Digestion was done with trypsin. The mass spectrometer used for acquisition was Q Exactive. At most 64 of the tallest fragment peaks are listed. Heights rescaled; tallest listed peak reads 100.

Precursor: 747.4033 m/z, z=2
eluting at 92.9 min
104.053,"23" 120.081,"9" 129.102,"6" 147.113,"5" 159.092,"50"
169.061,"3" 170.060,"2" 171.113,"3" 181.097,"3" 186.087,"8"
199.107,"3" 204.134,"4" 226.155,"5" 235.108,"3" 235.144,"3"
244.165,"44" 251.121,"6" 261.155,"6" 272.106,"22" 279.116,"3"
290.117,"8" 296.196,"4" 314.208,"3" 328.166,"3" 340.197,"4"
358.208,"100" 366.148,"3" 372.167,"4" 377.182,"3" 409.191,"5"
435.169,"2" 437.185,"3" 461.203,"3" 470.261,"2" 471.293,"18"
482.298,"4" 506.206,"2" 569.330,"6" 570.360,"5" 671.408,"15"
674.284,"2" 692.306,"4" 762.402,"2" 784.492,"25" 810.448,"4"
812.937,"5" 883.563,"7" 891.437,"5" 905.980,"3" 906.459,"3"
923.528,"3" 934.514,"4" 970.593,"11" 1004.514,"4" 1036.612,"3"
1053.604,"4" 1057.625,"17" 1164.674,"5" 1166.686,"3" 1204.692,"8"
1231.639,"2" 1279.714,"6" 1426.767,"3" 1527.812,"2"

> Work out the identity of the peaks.
104.05 -> imm M, 120.08 -> imm F, 129.10 -> y_1-H2O+, 147.11 -> y_1+, 204.13 -> y_2+, 235.11 -> internal FS, 251.12 -> internal MF-CO, 261.16 -> y_3+, 272.11 -> b_3-H2O+, 279.12 -> internal MF, 290.12 -> b_3+, 296.20 -> internal VIT-H2O, 314.21 -> internal VIT, 340.20 -> y_4-H2O+, 358.21 -> y_4+, 366.15 -> internal SMF, 409.19 -> a_4+, 437.19 -> b_4+, 471.29 -> y_5+, 506.21 -> b_5-H2O+, 570.36 -> y_6+, 671.41 -> y_7+, 692.31 -> b_7-H2O+, 784.49 -> y_8+, 883.56 -> y_9+, 970.59 -> y_10+, 1057.63 -> y_11+, 1204.69 -> y_12+

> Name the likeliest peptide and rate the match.
ASMFSSVITVIPGGK, very high

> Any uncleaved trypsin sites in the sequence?
Missed sites: 0.

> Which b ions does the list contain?
b3 and b4.

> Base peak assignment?
The ion observed at m/z 358.208 is y_4+. It represents the last 4 residues (PGGK), charge 1+.